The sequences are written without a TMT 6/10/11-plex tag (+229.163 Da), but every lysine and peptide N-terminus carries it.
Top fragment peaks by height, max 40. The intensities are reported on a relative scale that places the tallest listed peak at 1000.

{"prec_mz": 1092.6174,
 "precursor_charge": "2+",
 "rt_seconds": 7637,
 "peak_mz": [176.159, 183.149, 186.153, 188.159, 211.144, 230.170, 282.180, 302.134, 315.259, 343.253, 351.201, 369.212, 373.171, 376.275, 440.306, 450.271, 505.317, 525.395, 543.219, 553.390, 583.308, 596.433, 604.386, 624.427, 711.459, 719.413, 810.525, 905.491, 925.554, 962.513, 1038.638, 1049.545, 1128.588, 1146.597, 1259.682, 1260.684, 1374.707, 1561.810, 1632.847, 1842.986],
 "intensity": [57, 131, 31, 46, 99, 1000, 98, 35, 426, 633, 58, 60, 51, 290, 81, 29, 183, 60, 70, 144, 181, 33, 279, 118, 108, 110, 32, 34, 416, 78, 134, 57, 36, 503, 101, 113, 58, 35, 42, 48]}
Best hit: LPIASVDIPSGWDVEK
ID confidence: confident
Error: -1.9 ppm
Backbone bonds with an ion: 15 of 15
Source protein: NAD(P)H-hydrate epimerase (Naxe, Q9W2Y3)
Protein positions: 153-168
Protein's organism: Drosophila melanogaster
Measured neutral mass: 2183.220 Da
Order taken from the database: none
Matched peaks:
tag ion 230.170
b_1+ 343.253
y_8+ 1146.597
a_1+ 315.259
b_7+ 925.554
y_1+ 376.275
y_3+ 604.386
y_2+ 505.317
internal-PIASVD 583.308
b_3+ 553.390
b_8+ 1038.638
internal-PI-CO 183.149
b_4+ 624.427
y_9+ isotope 1260.684
y_4+ 719.413
b_5+ 711.459
y_9+ 1259.682
internal-PI 211.144
internal-PIA 282.180
b_2+ 440.306
y_6+ 962.513
internal-PSGWD 543.219
internal-PIAS 369.212
a_3+ 525.395
y_10+ 1374.707
y_7+ 1049.545
internal-ASVD 373.171
y_8-H2O+ 1128.588
internal-SVD 302.134
y_5+ 905.491
a_4+ 596.433
b_6+ 810.525

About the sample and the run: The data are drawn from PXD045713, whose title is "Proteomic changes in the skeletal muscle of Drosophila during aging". Sample: Drosophila melanogaster. Experimental condition: run type: fraction series; strain: w1118; material: thorax (skeletal muscle), male; mixed conditions: age 1 week and 8 weeks; fraction: 1. The digesting enzyme was trypsin. Spectra from Orbitrap Fusion, fragmentation method HCD.